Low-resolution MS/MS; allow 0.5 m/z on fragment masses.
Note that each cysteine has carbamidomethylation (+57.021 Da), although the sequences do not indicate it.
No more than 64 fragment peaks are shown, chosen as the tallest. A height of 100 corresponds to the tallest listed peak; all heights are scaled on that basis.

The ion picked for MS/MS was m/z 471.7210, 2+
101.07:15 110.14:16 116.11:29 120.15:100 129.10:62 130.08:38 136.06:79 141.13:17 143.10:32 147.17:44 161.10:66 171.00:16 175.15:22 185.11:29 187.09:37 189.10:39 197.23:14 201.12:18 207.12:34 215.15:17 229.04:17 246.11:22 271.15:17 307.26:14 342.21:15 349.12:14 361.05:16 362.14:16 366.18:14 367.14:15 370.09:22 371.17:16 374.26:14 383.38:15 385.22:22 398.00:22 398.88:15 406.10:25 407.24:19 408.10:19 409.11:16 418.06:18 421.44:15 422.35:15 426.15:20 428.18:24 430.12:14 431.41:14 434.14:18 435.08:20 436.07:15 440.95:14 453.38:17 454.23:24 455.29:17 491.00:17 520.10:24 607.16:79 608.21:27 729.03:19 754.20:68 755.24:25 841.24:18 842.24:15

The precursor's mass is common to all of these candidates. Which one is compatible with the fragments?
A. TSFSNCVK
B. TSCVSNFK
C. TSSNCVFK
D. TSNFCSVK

TSFSNCVK (A).

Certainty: 0.99
Fragment ions: y1 (147.17); y2 (246.11); y3 (406.10); y5 (607.16); y6 (754.20); y7 (841.24); b2 (189.10); y1-H2O (129.10); y2-NH3 (229.04); b2-H2O (171.00); a2 (161.10); y4 or b5-NH3 (520.10); F immonium (120.15); y5 M+1 (608.21); y6 M+1 (755.24)